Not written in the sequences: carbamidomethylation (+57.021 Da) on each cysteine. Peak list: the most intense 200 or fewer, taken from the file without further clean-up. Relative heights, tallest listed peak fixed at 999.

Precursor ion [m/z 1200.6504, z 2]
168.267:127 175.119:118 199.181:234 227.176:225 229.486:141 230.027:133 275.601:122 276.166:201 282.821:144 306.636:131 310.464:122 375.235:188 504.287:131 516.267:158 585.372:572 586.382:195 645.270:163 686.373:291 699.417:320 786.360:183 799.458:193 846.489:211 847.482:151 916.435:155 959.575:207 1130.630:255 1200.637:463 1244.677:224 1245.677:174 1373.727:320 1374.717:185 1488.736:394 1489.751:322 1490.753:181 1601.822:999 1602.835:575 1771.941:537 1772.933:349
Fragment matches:
175.119 y1
276.166 y2
375.235 y3
585.372 y5
699.417 y6
846.489 y7
959.575 y8
1130.630 y10
1244.677 y11
1373.727 y12
1488.736 y13
1601.822 y14
1771.941 y16
227.176 b2
516.267 b5
686.373 b7
799.458 b8
199.181 a2
1200.637 prec++
1245.677 y11 iso1
1489.751 y13 iso1
1490.753 y13 iso2
1602.835 y14 iso1
1772.933 y16 iso1
Plausible peptides: {"LISSDLGILDENGNLFNPIVTR": "99%"}
Elemental formula: C106H174N28O35; Bonds covered: 16 of 21; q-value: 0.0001; Neutral mass: 2399.286 Da

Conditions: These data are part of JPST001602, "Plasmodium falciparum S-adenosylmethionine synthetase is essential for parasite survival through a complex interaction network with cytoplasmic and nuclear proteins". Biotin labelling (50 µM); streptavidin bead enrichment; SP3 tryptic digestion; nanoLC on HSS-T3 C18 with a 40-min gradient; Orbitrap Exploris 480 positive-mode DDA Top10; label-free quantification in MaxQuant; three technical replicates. Recorded for this sample: organism: Plasmodium falciparum; strain: NF54; extract: streptavidin pull-down of biotinylated proteins; method: nanoLC-MS/MS Orbitrap Exploris 480 DDA positive mode. Proteolysis: trypsin. For these spectra the fragmentation method was HCD.